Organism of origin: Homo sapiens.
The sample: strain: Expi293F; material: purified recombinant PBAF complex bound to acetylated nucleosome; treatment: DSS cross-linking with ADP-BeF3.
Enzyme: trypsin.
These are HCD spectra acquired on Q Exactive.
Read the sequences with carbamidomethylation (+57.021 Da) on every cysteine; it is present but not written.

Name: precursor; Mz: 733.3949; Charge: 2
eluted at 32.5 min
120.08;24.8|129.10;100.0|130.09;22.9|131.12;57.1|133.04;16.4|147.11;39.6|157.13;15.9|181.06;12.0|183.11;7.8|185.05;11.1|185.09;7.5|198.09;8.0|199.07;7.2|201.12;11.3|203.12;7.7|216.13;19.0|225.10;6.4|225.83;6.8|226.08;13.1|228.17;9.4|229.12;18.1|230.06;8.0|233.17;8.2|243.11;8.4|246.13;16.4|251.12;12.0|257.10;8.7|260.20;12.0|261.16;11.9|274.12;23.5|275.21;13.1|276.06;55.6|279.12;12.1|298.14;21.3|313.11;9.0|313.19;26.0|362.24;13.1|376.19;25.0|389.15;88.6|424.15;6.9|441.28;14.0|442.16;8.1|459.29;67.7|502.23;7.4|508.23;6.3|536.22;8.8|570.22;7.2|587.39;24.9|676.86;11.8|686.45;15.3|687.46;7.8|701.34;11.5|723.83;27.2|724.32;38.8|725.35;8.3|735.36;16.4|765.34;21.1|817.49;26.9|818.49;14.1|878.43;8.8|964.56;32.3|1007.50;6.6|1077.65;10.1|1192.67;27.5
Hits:
1) LCDLFMVKPSKK - secure
Mods: only the fixed ones | Formula: C66H112N16O17S2 | Explained intensity: 53% | Bond coverage: 11 of 11 | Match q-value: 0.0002 | Precursor neutral mass: 1464.775 Da
Ion assignments:
  129.10 y1-H2O
  389.15 b3
  459.29 y4
  147.11 y1
  964.56 y8
  1192.67 y10
  817.49 y7
  313.19 internal KPS
  376.19 internal DLF
  587.39 y5
  120.08 imm F
  274.12 b2
  130.09 y1-NH3
  133.04 imm C(cam)
  246.13 a2
  686.45 y6
  441.28 y4-H2O
  275.21 y2
  362.24 y3
  676.86 y11(2+)
  1077.65 y9
  502.23 b4
  1007.50 b8